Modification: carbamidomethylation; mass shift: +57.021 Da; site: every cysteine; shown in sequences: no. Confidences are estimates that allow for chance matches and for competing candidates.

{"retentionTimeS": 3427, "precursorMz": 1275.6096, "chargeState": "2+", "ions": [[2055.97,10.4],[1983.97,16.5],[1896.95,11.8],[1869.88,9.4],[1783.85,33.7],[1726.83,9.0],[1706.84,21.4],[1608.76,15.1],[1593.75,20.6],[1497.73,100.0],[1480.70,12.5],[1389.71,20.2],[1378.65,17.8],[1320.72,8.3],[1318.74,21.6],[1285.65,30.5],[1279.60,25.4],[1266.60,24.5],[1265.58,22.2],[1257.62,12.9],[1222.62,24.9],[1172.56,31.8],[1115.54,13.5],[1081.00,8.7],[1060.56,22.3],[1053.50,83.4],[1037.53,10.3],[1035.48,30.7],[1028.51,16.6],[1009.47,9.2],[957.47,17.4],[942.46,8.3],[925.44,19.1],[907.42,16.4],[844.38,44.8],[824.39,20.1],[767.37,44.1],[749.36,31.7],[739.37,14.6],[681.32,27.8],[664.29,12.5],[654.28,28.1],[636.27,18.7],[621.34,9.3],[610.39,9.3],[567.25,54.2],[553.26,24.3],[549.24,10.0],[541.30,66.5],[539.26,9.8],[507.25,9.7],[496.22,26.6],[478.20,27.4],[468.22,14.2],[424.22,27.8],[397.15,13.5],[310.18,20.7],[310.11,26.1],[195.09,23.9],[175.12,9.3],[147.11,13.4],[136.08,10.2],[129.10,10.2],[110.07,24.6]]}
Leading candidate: HGDSVASLGTQPDLGSALYQENYK [0.99]
Modified residues: none
Calculated mass: 2549.2034 Da
Cleavages seen: 21 of 23
Species: Homo sapiens
Observed mass: 2549.205 Da
Order taken from the database: H1-G2, P12-D13
Ions assigned:
* 110.07 = immonium H
* 129.10 = y1-H2O
* 136.08 = immonium Y
* 147.11 = y1
* 195.09 = b2
* 310.11 = b3
* 310.18 = y2
* 397.15 = b4
* 424.22 = y3
* 468.22 = a5
* 478.20 = b5-H2O
* 496.22 = b5
* 539.26 = a6
* 549.24 = b6-H2O
* 553.26 = y4
* 567.25 = b6
* 636.27 = b7-H2O
* 664.29 = y5-NH3
* 681.32 = y5
* 739.37 = a8
* 767.37 = b8
* 824.39 = b9
* 844.38 = y6
* 907.42 = b10-H2O
* 925.44 = b10
* 957.47 = y7
* 1028.51 = y8
* 1035.48 = b11-H2O
* 1053.50 = b11
* 1115.54 = y9
* 1172.56 = y10
* 1265.58 = b13
* 1266.60 = precursor-H2O²⁺
* 1285.65 = y11
* 1378.65 = b14
* 1480.70 = y13-NH3
* 1497.73 = y13
* 1593.75 = b17
* 1608.76 = y14-NH3
* 1706.84 = b18
* 1726.83 = y15
* 1783.85 = y16
* 1896.95 = y17
* 1983.97 = y18

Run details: The sample is from Homo sapiens. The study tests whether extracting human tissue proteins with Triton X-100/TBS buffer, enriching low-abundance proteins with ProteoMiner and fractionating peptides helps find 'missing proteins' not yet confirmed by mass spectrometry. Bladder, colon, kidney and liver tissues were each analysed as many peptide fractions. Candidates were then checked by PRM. Experimental condition: material: liver tissue; method: LC-MS/MS, Q Exactive HF. The experiment used HCD for fragmentation.